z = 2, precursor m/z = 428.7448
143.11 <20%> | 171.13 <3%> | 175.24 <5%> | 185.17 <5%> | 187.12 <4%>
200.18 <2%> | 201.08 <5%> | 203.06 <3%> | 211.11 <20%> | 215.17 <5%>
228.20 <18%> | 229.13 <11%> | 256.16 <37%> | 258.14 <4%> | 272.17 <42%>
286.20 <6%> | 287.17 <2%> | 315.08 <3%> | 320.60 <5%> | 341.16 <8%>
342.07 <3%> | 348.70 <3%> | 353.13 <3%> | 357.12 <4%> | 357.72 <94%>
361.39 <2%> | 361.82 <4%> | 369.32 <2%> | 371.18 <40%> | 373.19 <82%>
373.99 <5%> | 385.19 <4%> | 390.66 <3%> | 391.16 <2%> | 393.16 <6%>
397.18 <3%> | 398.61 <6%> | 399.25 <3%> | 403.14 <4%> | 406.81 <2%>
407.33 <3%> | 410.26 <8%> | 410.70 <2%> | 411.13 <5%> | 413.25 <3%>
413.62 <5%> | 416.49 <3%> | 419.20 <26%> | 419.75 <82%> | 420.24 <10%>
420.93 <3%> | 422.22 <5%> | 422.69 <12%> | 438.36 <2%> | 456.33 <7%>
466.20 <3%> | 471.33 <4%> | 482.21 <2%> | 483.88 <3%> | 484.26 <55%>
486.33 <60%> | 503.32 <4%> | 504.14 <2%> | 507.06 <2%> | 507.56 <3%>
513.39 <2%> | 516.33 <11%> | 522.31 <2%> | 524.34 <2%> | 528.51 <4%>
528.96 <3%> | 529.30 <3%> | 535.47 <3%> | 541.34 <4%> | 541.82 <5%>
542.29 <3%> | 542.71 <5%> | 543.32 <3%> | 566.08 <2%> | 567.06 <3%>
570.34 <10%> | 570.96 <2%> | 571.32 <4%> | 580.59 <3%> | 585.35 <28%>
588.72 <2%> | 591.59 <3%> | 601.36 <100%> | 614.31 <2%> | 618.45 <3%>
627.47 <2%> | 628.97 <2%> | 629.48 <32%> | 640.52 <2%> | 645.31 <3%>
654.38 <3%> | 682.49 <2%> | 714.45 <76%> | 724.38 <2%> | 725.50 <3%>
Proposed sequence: AALDLTPR
Assignment confidence: secure, 99%
Elemental formula: C37H65N11O12; Calculated mass: 855.4814 Da; Precursor mass error: -7.4 ppm; Matched intensity: 65%; Backbone bonds with an ion: 5 of 7; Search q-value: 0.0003; Protein: Myosin motor domain-containing protein (AB1Y20_003399, A0AB34JD81); Protein's organism: Prymnesium parvum; Residues the ladder does not order: P7-R8
Assignments: b2 (143.11); a3 (228.20); b3 (256.16); y2 (272.17); y6++ (357.72); b4 (371.18); y3 (373.19); y3 isotope (373.99); precursor-H2O++ (419.75); b5 (484.26); y4 (486.33); b6 (585.35); y5 (601.36); y6 (714.45)

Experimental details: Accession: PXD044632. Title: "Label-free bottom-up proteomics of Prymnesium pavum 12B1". The sample analysed here came from Prymnesium parvum. The sample: strain: 12B1; material: lyophilized cell pellet; extract: tryptic peptides (urea/SDS lysate). Digestion enzyme: trypsin. These are CID spectra acquired on Orbitrap Fusion. Fragment tolerance: 0.5 m/z.